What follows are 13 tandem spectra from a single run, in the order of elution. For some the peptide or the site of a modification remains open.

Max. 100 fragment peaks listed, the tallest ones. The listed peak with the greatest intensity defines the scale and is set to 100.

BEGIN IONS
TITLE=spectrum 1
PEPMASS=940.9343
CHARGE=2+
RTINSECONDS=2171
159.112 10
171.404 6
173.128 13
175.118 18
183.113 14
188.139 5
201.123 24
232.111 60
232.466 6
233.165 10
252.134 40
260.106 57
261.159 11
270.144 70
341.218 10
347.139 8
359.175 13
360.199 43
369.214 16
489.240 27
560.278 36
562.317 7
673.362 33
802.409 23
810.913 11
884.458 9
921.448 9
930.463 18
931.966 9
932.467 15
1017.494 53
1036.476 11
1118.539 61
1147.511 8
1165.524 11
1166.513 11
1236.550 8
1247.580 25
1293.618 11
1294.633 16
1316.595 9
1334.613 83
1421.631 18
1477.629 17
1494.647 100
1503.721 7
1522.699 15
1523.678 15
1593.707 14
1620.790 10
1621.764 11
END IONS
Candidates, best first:
* VTSVC(cam)SETSQELAEGQR (very strong)
Chemical formula: C74H125N23O32S
Matched intensity: 72%
From protein: PDZ and LIM domain protein 5 (PDLIM5, Q96HC4)
Precursor neutral mass: 1879.854 Da
Fragment assignments: 173.128 -> a2 | 175.118 -> y1 | 183.113 -> b2-H2O | 201.123 -> b2 | 232.111 -> VC(cam)-CO internal | 260.106 -> VC(cam) internal | 270.144 -> b3-H2O | 347.139 -> SVC(cam) internal | 360.199 -> y3 | 369.214 -> b4-H2O | 489.240 -> y4 | 560.278 -> y5 | 673.362 -> y6 | 802.409 -> y7 | 930.463 -> y8 | 1017.494 -> y9 | 1118.539 -> y10 | 1247.580 -> y11 | 1316.595 -> y12-H2O | 1334.613 -> y12 | 1477.629 -> y13-NH3 | 1494.647 -> y13 | 1593.707 -> y14

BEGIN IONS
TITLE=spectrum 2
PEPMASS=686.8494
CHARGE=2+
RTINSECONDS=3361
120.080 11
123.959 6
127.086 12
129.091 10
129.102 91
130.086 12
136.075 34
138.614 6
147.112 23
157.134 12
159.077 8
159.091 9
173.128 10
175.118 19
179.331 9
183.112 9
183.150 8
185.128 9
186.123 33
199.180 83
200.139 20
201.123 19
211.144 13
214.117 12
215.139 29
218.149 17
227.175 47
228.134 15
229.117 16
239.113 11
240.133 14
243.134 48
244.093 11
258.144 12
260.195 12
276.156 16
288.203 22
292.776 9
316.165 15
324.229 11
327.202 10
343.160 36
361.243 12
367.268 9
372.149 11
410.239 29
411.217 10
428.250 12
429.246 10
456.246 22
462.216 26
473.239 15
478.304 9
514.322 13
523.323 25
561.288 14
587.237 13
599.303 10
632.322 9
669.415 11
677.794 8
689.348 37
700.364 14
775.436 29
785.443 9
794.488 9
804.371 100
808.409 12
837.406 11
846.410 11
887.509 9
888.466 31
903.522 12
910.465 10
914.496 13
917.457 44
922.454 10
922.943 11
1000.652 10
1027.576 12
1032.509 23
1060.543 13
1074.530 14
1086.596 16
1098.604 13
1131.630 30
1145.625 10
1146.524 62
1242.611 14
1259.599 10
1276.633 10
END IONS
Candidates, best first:
* LLNDLN(deam)GAVEDAK (very strong)
Chemical formula: C58H97N15O23
Matched intensity: 42%
From protein: Interferon-induced transmembrane protein 10 (IFITM10, A6NMD0)
Precursor neutral mass: 1371.684 Da
Fragment assignments: 129.102 -> y1-H2O | 130.086 -> y1-NH3 | 147.112 -> y1 | 199.180 -> a2 | 200.139 -> y2-H2O | 201.123 -> y2-NH3 | 218.149 -> y2 | 227.175 -> b2 | 228.134 -> GAV internal | 244.093 -> N(deam)GA internal | 343.160 -> LND internal | 428.250 -> a4 | 456.246 -> b4 | 462.216 -> y4 | 561.288 -> y5 | 632.322 -> y6 | 689.348 -> y7 | 804.371 -> y8 | 917.457 -> y9 | 1146.524 -> y11 | 1259.599 -> y12

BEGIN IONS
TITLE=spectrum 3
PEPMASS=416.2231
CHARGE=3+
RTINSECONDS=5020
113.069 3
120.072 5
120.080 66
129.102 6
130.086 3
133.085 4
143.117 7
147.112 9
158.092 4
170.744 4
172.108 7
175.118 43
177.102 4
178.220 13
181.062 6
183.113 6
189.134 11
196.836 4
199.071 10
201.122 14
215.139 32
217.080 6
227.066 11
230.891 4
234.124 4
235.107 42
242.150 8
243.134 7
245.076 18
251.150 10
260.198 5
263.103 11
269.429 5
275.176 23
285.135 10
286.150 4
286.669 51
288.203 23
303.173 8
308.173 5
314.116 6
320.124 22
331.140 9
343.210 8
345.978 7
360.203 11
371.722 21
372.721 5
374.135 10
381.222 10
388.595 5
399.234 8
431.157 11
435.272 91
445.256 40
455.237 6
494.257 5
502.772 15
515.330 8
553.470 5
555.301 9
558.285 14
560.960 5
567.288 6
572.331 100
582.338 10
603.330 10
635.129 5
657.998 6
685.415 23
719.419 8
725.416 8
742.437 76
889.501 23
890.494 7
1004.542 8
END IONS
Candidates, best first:
* IEDFGLHFVR(me) (moderate)
Precursor neutral mass: 1245.647 Da
Fragment assignments: 120.080 -> imm. F | 172.108 -> y1-NH3 | 189.134 -> y1 | 215.139 -> a2 | 217.080 -> ED-CO internal | 227.066 -> ED-H2O internal | 235.107 -> DF-CO internal | 243.134 -> b2 | 245.076 -> ED internal | 251.150 -> LH internal | 263.103 -> DF internal | 285.135 -> HF internal | 286.669 -> y4 2+ | 288.203 -> y2 | 308.173 -> GLH internal | 320.124 -> DFG internal | 343.210 -> y5 2+ | 371.722 -> y6 2+ | 435.272 -> y3 | 445.256 -> y7 2+ | 494.257 -> y8-NH3 2+ | 502.772 -> y8 2+ | 555.301 -> y4-NH3 | 558.285 -> y9-H2O 2+ | 567.288 -> y9 2+ | 572.331 -> y4 | 685.415 -> y5 | 725.416 -> y6-NH3 | 742.437 -> y6 | 889.501 -> y7 | 1004.542 -> y8

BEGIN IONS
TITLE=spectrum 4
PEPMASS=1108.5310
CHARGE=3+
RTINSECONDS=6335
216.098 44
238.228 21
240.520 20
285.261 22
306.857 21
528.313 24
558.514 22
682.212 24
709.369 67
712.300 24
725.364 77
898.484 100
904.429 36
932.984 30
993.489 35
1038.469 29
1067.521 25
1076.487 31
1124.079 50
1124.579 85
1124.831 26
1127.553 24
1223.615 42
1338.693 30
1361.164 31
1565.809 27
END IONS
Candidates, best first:
* SQTTQGSGVDDPVGEVSIQVDLFTHPGTGEHK with an M+1 precursor (weak)
Precursor neutral mass: 3322.571 Da (M+1 peak)
Fragment assignments: 216.098 -> b2 | 725.364 -> y7 | 932.984 -> y17 2+ | 1124.079 -> y21 2+ | 1124.579 -> y21 2+ isotope | 1223.615 -> y11

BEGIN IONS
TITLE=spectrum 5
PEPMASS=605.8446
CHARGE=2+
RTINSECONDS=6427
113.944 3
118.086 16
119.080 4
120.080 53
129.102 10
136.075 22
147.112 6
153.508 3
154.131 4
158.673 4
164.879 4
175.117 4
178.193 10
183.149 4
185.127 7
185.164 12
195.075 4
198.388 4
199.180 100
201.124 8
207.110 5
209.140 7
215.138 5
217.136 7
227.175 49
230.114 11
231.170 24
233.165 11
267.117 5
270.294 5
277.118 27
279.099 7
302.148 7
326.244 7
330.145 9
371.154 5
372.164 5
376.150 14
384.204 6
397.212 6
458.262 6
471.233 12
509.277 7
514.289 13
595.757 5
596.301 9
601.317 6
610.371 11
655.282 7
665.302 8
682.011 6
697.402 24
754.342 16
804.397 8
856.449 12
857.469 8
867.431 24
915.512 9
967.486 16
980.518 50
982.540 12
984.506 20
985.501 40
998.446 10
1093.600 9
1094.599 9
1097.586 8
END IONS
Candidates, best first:
* LLVFHSPGELV (very strong)
Chemical formula: C58H91N13O15
Matched intensity: 52%
From protein: Retinol-binding protein 3 (RBP3, P10745)
Precursor neutral mass: 1209.675 Da
Fragment assignments: 118.086 -> y1 | 120.080 -> imm. F | 199.180 -> a2 | 227.175 -> b2 | 231.170 -> y2 | 326.244 -> b3 | 371.154 -> SPGE internal | 372.164 -> FHS internal | 384.204 -> VFH internal | 471.233 -> VFHS internal | 514.289 -> y5 | 601.317 -> y6 | 610.371 -> b5 | 697.402 -> b6 | 867.431 -> y8-H2O | 980.518 -> b9 | 984.506 -> y9 | 1093.600 -> b10 | 1094.599 -> b10 isotope | 1097.586 -> y10

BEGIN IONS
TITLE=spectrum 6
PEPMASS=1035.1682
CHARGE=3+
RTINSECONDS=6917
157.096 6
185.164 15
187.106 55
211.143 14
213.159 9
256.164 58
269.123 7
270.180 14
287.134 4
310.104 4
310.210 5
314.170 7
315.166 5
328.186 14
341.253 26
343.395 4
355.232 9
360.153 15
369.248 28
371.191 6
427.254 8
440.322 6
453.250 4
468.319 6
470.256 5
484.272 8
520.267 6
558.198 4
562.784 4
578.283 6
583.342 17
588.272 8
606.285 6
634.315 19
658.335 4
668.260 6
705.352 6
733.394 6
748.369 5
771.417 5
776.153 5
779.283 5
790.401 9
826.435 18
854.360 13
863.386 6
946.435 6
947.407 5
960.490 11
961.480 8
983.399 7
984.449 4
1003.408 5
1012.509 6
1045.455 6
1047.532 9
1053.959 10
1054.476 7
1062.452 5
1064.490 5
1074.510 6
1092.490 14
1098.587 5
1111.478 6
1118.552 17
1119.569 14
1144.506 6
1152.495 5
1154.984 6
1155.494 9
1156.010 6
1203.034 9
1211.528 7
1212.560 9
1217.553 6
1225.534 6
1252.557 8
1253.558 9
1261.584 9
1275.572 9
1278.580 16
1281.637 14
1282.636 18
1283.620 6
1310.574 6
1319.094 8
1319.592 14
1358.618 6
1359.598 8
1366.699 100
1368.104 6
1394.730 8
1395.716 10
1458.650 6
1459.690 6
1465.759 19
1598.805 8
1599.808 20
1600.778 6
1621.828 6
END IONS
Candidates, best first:
* VGVIVDVLSDTASNHNGFPVVEHADDTQPA (very strong)
Chemical formula: C134H207N37O48
Matched intensity: 36%
From protein: H(+)/Cl(-) exchange transporter 7 (CLCN7, P51798)
Precursor neutral mass: 3102.483 Da
Fragment assignments: 157.096 -> b2 | 187.106 -> y2 | 256.164 -> b3 | 270.180 -> GVI internal | 314.170 -> VDV internal | 315.166 -> y3 | 328.186 -> IVD internal | 341.253 -> a4 | 369.248 -> b4 | 427.254 -> VIVD internal | 440.322 -> a5 | 468.319 -> b5 | 583.342 -> b6 | 854.360 -> y8 | 983.399 -> y9 | 1045.455 -> y20-NH3 2+ | 1053.959 -> y20 2+ | 1098.587 -> b11 | 1111.478 -> y21 2+ | 1154.984 -> y22 2+ | 1155.494 -> y22 2+ isotope | 1203.034 -> y23-NH3 2+ | 1211.528 -> y23 2+ | 1252.557 -> y24-NH3 2+ | 1261.584 -> y12-NH3 | 1278.580 -> y12 | 1359.598 -> y26-NH3 2+ | 1368.104 -> y26 2+ | 1621.828 -> b16

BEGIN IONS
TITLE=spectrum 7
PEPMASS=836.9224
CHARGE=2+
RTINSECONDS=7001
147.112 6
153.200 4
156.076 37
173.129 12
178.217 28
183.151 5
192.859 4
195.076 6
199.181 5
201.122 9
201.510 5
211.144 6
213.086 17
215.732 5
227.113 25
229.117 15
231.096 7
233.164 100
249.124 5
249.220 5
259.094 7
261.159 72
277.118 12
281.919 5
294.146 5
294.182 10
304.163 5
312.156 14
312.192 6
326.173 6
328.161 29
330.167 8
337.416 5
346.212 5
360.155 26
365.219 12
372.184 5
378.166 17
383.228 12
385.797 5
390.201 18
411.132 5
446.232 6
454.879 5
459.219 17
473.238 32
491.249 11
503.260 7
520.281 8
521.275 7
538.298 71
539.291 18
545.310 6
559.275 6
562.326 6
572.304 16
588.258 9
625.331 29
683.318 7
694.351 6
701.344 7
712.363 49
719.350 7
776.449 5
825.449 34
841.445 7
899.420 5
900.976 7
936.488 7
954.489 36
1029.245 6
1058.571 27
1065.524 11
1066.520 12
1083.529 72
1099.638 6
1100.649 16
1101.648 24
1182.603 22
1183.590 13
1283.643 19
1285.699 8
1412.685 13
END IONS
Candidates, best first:
* LFETVEELSSPLTAH (very strong)
Chemical formula: C75H117N17O26
Matched intensity: 72%
From protein: Retinoid isomerohydrolase (RPE65, Q16518)
Precursor neutral mass: 1671.830 Da
Fragment assignments: 156.076 -> y1 | 173.129 -> TV-CO internal | 183.151 -> PL-CO internal | 201.122 -> TV internal | 211.144 -> PL internal | 213.086 -> ET-H2O internal | 227.113 -> y2 | 229.117 -> VE internal | 231.096 -> ET internal | 233.164 -> a2 | 249.124 -> FE-CO internal | 259.094 -> EE internal | 261.159 -> b2 | 277.118 -> FE internal | 294.182 -> PLT-H2O internal | 312.156 -> ETV-H2O internal | 312.192 -> PLT internal | 328.161 -> y3 | 330.167 -> ETV internal | 360.155 -> FET-H2O internal | 378.166 -> FET internal | 383.228 -> PLTA internal | 390.201 -> b3 | 473.238 -> b4-H2O | 491.249 -> b4 | 520.281 -> y5-H2O | 538.298 -> y5 | 572.304 -> b5-H2O | 625.331 -> y6 | 694.351 -> y7-H2O | 701.344 -> b6-H2O | 712.363 -> y7 | 825.449 -> y8 | 954.489 -> y9 | 1065.524 -> y10-H2O | 1066.520 -> y10-H2O isotope | 1083.529 -> y10 | 1182.603 -> y11 | 1283.643 -> y12 | 1412.685 -> y13

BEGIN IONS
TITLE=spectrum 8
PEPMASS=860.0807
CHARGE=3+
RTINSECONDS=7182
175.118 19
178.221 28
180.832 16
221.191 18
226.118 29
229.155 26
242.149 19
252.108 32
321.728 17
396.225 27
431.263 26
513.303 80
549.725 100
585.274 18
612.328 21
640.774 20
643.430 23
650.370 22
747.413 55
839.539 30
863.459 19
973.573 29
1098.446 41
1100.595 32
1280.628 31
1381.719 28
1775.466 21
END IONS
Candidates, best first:
* NHIHSC(cam)FSDVTC(cam)FLLPHPGLQV (strong)
Chemical formula: C115H172N32O32S2
Matched intensity: 55%
From protein: Atlastin-3 (ATL3, Q6DD88)
Precursor neutral mass: 2577.220 Da
Fragment assignments: 242.149 -> LQ internal | 252.108 -> b2 | 396.225 -> PGLQ internal | 513.303 -> y5 | 549.725 -> b9 2+ | 640.774 -> b11-H2O 2+ | 650.370 -> y6 | 747.413 -> y7 | 973.573 -> y9 | 1098.446 -> b9 | 1381.719 -> y12

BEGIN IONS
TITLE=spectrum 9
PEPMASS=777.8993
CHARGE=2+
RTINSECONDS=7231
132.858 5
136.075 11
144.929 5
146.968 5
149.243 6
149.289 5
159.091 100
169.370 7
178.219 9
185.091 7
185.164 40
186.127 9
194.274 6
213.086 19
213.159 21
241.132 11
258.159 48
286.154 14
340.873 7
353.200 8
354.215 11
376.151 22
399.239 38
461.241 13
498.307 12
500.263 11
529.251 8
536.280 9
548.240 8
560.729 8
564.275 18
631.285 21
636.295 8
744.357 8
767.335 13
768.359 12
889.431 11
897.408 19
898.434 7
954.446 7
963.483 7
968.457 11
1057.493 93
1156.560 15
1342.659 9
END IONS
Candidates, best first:
* LVWVPSELHGFEAA (strong)
Chemical formula: C74H107N17O20
Matched intensity: 59%
From protein: Myosin-14 (MYH14, Q7Z406)
Precursor neutral mass: 1553.784 Da
Fragment assignments: 159.091 -> imm. W | 185.091 -> PS internal | 185.164 -> a2 | 213.159 -> b2 | 258.159 -> VW-CO internal | 286.154 -> VW internal | 399.239 -> b3 | 498.307 -> b4 | 529.251 -> y10 2+ | 564.275 -> PSELH internal | 631.285 -> y6 | 1057.493 -> y10 | 1156.560 -> y11

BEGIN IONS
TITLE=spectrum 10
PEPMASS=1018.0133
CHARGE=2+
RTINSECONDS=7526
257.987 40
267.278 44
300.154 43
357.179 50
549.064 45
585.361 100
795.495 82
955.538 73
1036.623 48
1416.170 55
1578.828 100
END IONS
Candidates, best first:
* EGLYMNTGTIC(cam)PLPELVK (weak)
Precursor neutral mass: 2034.012 Da
Fragment assignments: 300.154 -> b3 | 585.361 -> y5 | 795.495 -> y7 | 955.538 -> y8

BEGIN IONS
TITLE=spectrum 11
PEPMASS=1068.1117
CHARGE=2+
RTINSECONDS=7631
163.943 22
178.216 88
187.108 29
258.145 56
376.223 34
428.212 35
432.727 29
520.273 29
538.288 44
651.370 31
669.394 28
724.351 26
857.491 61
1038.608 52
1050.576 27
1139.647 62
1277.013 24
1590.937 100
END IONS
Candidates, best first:
* SVAVSTPAGLITPIVFNAHIK (strong)
Chemical formula: C99H163N25O27
Matched intensity: 39%
From protein: Dihydrolipoyllysine-residue acetyltransferase component of pyruvate dehydrogenase complex, mitochondrial (DLAT, P10515)
Precursor neutral mass: 2134.209 Da
Fragment assignments: 187.108 -> b2 | 258.145 -> b3 | 1038.608 -> y9 | 1139.647 -> y10 | 1590.937 -> y15

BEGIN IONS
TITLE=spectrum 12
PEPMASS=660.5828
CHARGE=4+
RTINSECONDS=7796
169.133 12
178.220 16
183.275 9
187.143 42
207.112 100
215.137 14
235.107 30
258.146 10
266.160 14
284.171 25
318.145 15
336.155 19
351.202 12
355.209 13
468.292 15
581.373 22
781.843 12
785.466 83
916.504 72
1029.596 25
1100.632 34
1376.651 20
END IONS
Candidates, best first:
* AYTLDDTKPEGNYAAIMGFILAHK (strong)
Chemical formula: C120H183N29O36S
Matched intensity: 85%
From protein: Amine oxidase [flavin-containing] B (MAOB, P27338)
Precursor neutral mass: 2638.302 Da
Fragment assignments: 187.143 -> TL-CO internal | 207.112 -> a2 | 215.137 -> TL internal | 235.107 -> b2 | 266.160 -> y2-H2O | 284.171 -> y2 | 318.145 -> b3-H2O | 336.155 -> b3 | 355.209 -> y3 | 468.292 -> y4 | 581.373 -> y5 | 785.466 -> y7 | 916.504 -> y8 | 1029.596 -> y9 | 1100.632 -> y10

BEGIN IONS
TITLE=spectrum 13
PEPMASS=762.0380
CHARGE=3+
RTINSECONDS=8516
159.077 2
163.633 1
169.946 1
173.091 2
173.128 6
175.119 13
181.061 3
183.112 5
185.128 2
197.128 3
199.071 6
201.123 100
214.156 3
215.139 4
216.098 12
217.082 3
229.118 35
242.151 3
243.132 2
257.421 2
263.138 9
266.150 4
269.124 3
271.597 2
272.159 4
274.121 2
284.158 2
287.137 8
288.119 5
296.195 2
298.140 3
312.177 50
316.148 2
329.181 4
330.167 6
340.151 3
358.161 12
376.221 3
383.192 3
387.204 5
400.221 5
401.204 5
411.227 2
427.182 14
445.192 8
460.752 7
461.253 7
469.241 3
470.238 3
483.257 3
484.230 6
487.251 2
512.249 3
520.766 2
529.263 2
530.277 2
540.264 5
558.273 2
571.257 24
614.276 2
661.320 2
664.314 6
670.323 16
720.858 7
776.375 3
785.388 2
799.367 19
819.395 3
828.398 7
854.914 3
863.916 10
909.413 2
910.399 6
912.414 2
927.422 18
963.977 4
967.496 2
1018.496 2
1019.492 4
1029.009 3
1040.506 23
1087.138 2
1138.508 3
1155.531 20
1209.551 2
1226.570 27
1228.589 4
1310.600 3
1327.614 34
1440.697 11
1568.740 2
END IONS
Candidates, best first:
* DLESLASQLTADLQEVSGDHR (very strong)
Chemical formula: C94H154N28O38
Matched intensity: 84%
From protein: Retinol-binding protein 3 (RBP3, P10745)
Precursor neutral mass: 2283.092 Da
Fragment assignments: 159.077 -> AS internal | 173.091 -> TA internal | 175.119 -> y1 | 185.128 -> LA internal | 197.128 -> LT-H2O internal | 199.071 -> ES-H2O internal | 201.123 -> a2 | 214.156 -> QL-CO internal | 215.139 -> LT internal | 216.098 -> SQ internal | 217.082 -> ES internal | 229.118 -> b2 | 242.151 -> QL internal | 243.132 -> LE internal | 272.159 -> SLA internal | 288.119 -> TAD internal | 298.140 -> EVS-H2O internal | 312.177 -> y2 | 316.148 -> EVS internal | 329.181 -> SQL internal | 330.167 -> a3 | 340.151 -> b3-H2O | 358.161 -> b3 | 400.221 -> LASQ internal | 401.204 -> ESLA internal | 427.182 -> b4-H2O | 445.192 -> b4 | 484.230 -> y4 | 512.249 -> y9-NH3 2+ | 520.766 -> y9 2+ | 530.277 -> a5 | 540.264 -> b5-H2O | 558.273 -> b5 | 571.257 -> y5 | 664.314 -> y12 2+ | 670.323 -> y6 | 720.858 -> y13 2+ | 776.375 -> y14-NH3 2+ | 799.367 -> y7 | 819.395 -> y15-H2O 2+ | 828.398 -> y15 2+ | 854.914 -> y16-H2O 2+ | 863.916 -> y16 2+ | 909.413 -> y8-H2O | 910.399 -> y8-NH3 | 927.422 -> y8 | 963.977 -> y18 2+ | 1019.492 -> y19-H2O 2+ | 1040.506 -> y9 | 1138.508 -> y10-NH3 | 1155.531 -> y10 | 1209.551 -> y11-NH3 | 1226.570 -> y11 | 1310.600 -> y12-NH3 | 1327.614 -> y12 | 1440.697 -> y13 | 1568.740 -> y14

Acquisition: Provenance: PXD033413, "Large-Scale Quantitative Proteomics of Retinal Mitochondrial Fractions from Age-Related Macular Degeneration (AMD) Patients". Taxon: Homo sapiens. Sample details: material: retinal pigment epithelium, organelle-enriched fraction; clinical group: early AMD (Minnesota Grading System stage 2). The protein sample was treated with trypsin for digestion. Acquisition instrument: Orbitrap Fusion Lumos.